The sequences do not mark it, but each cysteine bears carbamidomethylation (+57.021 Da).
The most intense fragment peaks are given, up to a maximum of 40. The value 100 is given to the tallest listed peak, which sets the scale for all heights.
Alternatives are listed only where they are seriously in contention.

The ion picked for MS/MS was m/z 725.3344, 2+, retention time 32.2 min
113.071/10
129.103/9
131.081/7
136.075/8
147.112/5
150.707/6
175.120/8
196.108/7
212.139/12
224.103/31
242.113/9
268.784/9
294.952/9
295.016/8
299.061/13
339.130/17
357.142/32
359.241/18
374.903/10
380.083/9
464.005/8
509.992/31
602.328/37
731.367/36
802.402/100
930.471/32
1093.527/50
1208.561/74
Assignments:
  175.120 y1+
  359.241 y3+
  602.328 y5+
  731.367 y6+
  802.402 y7+
  930.471 y8+
  1093.527 y9+
  1208.561 y10+
  242.113 b2+
  357.142 b3+
  224.103 b2-H2O+
  339.130 b3-H2O+
  136.075 immonium Y
Best candidate: [+42.0106]-AQDYQAEQDALR
ID confidence: 0.99
Close rivals: nothing close
Modifications: acetylation on the N-terminus | Formula: C60H92N18O24 | Calculated mass: 1448.6532 Da | Error: +0.7 ppm | Cleavages seen: 8 of 11 | From protein: Cilia- and flagella-associated protein 45 (CFAP45, Q9UL16) | Location: 379-390

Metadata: The sample analysed here came from Homo sapiens. Proteolysis was carried out with trypsin. The fragments were produced by HCD.